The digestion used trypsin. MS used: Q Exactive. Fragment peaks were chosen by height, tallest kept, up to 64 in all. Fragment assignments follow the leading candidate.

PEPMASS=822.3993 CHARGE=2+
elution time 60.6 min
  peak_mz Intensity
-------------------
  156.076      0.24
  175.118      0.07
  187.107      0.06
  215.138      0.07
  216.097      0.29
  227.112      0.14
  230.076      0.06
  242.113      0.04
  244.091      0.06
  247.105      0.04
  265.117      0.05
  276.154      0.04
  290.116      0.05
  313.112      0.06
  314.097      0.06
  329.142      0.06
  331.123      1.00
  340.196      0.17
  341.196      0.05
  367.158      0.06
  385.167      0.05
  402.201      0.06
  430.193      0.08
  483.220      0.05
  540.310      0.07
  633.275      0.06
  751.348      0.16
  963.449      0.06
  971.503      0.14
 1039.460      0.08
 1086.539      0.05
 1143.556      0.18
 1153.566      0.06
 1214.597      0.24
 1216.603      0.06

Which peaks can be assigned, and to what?
156.076 = y1 | 216.097 = b2 | 227.112 = y2 | 230.076 = int ND | 244.091 = int AGD | 313.112 = b3-H2O | 314.097 = b3-NH3 | 329.142 = int NDV | 331.123 = b3 | 340.196 = y3 | 430.193 = b4 | 483.220 = b5-H2O | 540.310 = y5 | 971.503 = y10 | 1086.539 = y11 | 1143.556 = y12 | 1214.597 = y13

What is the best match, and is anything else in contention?
TNDVAGDGTTTATVLAH
Estimated confidence: near certain
Next best: none in contention

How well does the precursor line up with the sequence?
Calculated m/z 822.3972 implies an error of +2.6 ppm.